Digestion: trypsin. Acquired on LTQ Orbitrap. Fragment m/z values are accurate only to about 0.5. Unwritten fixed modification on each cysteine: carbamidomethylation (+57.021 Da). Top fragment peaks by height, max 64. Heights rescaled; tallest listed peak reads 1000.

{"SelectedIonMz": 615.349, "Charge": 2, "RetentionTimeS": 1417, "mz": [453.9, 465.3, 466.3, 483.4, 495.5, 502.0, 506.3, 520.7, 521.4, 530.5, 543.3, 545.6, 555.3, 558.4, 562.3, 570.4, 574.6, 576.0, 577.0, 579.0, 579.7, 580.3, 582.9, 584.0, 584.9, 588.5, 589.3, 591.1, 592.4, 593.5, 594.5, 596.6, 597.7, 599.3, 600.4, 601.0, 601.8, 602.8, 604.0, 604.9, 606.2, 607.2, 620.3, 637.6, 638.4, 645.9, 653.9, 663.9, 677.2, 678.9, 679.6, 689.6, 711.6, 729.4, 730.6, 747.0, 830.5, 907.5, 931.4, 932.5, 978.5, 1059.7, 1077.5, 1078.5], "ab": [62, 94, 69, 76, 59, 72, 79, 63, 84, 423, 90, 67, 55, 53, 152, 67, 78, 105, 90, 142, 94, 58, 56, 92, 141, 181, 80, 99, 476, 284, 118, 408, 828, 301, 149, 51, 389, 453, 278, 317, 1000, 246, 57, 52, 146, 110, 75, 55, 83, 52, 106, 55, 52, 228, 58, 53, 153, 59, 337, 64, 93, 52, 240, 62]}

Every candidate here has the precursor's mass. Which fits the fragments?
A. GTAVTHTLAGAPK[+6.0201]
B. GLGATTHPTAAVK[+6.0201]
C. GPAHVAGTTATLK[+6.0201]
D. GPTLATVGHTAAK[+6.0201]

B. Series b and y, matched ions: 3 for A, 14 for B, 1 for C and 2 for D.

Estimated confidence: 99%
Matched peaks:
y5: 495.5
y10(2+): 502.0
y11(2+): 530.5
y6: 592.4
precursor-H2O(2+): 606.2
b7-H2O: 620.3
b7: 638.4
y7: 729.4
y7+i: 730.6
y8: 830.5
b10: 907.5
y9: 931.4
y9+i: 932.5
b11: 978.5
b12: 1077.5
b12+i: 1078.5